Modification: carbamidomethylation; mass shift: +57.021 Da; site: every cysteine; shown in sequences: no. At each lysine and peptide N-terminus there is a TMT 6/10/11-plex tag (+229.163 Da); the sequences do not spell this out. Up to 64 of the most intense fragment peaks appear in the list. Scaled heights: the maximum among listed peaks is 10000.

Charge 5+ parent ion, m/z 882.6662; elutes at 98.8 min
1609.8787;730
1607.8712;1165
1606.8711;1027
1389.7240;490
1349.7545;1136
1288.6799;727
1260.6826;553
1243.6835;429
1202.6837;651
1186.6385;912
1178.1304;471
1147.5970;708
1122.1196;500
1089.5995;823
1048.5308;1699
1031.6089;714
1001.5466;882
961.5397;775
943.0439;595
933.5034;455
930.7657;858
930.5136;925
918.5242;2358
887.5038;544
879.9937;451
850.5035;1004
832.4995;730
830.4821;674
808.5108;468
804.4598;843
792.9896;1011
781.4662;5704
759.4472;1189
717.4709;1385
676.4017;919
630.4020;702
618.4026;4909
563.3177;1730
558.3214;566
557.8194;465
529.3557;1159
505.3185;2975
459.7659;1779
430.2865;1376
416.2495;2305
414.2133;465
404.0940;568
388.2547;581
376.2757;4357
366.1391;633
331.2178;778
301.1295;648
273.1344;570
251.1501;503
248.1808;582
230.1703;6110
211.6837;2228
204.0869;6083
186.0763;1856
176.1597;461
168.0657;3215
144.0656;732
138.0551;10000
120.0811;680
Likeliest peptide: unidentified
Neutral mass: 4408.295 Da

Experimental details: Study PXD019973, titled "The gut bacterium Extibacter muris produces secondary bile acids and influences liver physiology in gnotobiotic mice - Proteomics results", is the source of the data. Sample species: Mus musculus. Conditions of this sample: material: liver. The proteins had been digested by trypsin. These spectra were measured on Q Exactive HF.